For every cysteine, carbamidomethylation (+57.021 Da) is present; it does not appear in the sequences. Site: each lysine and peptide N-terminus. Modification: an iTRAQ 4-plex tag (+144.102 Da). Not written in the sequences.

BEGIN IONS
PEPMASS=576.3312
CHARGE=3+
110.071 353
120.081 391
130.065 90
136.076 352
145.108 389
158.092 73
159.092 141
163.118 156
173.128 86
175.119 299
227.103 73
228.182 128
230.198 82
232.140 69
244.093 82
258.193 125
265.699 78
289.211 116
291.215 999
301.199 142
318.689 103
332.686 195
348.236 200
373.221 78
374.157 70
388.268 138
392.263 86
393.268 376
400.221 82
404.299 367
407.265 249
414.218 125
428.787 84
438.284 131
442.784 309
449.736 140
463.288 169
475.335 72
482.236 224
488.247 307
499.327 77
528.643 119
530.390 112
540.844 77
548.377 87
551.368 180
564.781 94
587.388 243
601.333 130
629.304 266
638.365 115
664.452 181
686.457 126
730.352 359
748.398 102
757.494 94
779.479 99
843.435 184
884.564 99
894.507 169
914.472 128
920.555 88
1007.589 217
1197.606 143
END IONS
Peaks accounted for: 175.119 y1+, 232.140 y2+, 482.236 y4+, 629.304 y5+, 730.352 y6+, 843.435 y7+, 914.472 y8+, 1197.606 y10+, 258.193 b1+, 530.390 b2+, 265.699 b2++, 407.265 b4++, 884.564 b5+, 442.784 b5++, 499.327 b6++, 158.092 y1-NH3+, 540.844 b7-H2O++, 230.198 a1+, 120.081 immonium F, 136.076 immonium Y, 159.092 immonium W, 145.108 intact tag
Matches:
1. LKPWALTFSYGR (99%)
Mods: only the fixed ones; Formula: C78[13C]6H127N19[15N]2O18; Theoretical neutral mass: 1725.9810 Da; Precursor mass error: -5.3 ppm; Termini: one end was not made by the enzyme

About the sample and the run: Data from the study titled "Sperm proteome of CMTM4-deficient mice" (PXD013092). Organism: Mus musculus. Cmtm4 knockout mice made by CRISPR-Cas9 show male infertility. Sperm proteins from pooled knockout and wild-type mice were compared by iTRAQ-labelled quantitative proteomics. The sample: material: sperm; itraq mix: Cmtm4 knockout and wild type. Digestion enzyme: trypsin. Acquisition was done on Q Exactive.